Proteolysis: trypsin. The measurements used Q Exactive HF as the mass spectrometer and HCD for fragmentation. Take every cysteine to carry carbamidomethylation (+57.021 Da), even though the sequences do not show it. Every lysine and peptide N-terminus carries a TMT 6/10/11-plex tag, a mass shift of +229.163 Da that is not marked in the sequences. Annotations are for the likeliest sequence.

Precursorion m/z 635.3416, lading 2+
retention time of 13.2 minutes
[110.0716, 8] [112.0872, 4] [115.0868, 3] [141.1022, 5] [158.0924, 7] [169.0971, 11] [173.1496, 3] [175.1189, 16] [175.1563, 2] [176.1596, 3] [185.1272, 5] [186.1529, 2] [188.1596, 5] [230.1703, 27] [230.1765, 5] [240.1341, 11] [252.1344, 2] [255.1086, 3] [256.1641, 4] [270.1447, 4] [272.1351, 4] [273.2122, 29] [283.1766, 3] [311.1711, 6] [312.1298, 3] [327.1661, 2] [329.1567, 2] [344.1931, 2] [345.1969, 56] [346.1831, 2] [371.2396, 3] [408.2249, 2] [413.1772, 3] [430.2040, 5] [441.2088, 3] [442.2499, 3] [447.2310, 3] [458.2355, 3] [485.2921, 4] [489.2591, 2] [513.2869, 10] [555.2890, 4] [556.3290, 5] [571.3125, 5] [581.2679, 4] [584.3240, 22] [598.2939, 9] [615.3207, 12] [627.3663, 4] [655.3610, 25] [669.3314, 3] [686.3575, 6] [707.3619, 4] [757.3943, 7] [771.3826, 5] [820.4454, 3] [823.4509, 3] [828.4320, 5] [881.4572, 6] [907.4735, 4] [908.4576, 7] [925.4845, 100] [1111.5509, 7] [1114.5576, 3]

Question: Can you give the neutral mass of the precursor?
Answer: 1268.669 Da [(m/z − 1.00728) × 2].

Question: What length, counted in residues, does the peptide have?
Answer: Residue count: 11.

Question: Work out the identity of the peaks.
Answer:
ion	m/z
imm R-NH3	112.0872
int(PA-CO)	141.1022
y1-NH3	158.0924
int(PA)	169.0971
y1	175.1189
whole tag	230.1703
int(PAA)	240.1341
int(PAT-H2O)	252.1344
int(PAT)	270.1447
y2-NH3	272.1351
int(PAAA)	311.1711
int(PATG)	327.1661
y3-NH3	329.1567
b1	345.1969
y3	346.1831
int(PAAAP)	408.2249
y4-NH3	430.2040
int(PATGN)	441.2088
b2	442.2499
y4	447.2310
a3	485.2921
b3	513.2869
a4	556.3290
b4	584.3240
y6-NH3	598.2939
y6	615.3207
a5	627.3663
b5	655.3610
y7-NH3	669.3314
y7	686.3575
y8	757.3943
b7	823.4509
y9	828.4320
y10-H2O	907.4735
y10-NH3	908.4576
y10	925.4845

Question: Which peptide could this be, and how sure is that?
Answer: DPAAAPATGNR [very high, 99%]

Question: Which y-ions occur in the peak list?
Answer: y1, y3, y4, y6, y7, y8, y9 and y10.

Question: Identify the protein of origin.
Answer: 2-oxoglutarate dehydrogenase-like, mitochondrial (OGDHL, Q9ULD0), residues 975 to 985.

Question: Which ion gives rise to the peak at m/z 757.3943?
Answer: m/z 757.3943 is y8: the last 8 residues (AAPATGNR), charge 1+.